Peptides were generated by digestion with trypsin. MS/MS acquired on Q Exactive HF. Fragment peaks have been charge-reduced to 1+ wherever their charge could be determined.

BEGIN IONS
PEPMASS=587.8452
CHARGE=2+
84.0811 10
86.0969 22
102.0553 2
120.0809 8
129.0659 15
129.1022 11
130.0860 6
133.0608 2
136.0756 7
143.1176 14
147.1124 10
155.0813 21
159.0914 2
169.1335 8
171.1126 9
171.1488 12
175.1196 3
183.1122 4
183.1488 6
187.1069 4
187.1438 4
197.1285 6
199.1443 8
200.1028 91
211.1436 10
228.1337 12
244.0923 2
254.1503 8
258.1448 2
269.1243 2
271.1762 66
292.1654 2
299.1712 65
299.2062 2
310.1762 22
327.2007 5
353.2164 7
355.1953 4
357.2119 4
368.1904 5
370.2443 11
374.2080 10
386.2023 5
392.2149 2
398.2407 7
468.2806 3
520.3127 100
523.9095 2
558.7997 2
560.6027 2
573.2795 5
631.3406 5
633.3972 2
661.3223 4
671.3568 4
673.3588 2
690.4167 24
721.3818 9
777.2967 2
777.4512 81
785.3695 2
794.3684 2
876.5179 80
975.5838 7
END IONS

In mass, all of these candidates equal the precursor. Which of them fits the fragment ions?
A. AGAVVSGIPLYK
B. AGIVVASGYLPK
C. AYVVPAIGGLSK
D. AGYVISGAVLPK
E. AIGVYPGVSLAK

The peptide is AGAVVSGIPLYK (A). b and y ion matches: 12 for A, 3 for B, 1 for C, 2 for D and 1 for E.

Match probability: 99%
Explained peaks: immonium K-17 at 84.0811, immonium L/I at 86.0969, b2 at 129.0659, y1-18 at 129.1022, y1-17 at 130.0860, immonium Y at 136.0756, AV-28 internal at 143.1176, y1 at 147.1124, AV internal at 171.1126, VV-28 internal at 171.1488, IP-28 internal at 183.1488, VS internal at 187.1069, VV internal at 199.1443, b3 at 200.1028, IP internal at 211.1436, GAV internal at 228.1337, SGI internal at 258.1448, a4 at 271.1762, y2-18 at 292.1654, b4 at 299.1712, y2 at 310.1762, GAVV internal at 327.2007, SGIP internal at 355.1953, AVVS internal at 357.2119, a5 at 370.2443, PLY internal at 374.2080, b5 at 398.2407, y4 at 520.3127, y5 at 633.3972, y6 at 690.4167, y7 at 777.4512, y8 at 876.5179, y9 at 975.5838